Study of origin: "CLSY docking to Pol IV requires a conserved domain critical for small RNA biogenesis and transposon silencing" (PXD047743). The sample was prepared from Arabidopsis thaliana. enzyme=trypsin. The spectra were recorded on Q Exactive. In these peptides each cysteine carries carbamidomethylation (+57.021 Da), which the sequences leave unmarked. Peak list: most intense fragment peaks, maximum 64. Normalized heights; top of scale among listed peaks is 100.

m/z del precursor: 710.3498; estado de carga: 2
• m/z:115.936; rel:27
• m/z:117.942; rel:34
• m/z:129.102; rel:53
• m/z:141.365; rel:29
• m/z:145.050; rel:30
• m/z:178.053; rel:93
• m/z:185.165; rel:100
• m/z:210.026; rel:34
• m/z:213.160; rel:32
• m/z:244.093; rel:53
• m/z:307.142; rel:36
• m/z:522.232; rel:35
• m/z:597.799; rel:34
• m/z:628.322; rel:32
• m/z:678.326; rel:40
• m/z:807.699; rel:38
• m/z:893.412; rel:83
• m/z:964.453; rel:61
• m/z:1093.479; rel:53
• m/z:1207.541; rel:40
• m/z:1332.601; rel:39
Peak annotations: 307.142 y2 +CK; 522.232 y4 +SQ; 678.326 y6 +GV; 893.412 y8 +NT; 964.453 y9 +A; 1093.479 y10 +E; 1207.541 y11 +N; 213.160 b2 +LV; 129.102 y1-H2O; 185.165 a2; 244.093 NE internal
Candidate: LVNEANTGVSQCK [high]
Formula: C57H98N18O22S; Calculated monoisotopic mass: 1418.6824 Da; Precursor mass error: +1.9 ppm; Explained intensity: 60%; Precursor neutral mass: 1418.685 Da; Order not shown by the fragments: L1-V2, N6-T7, G8-V9, S10-Q11, C12-K13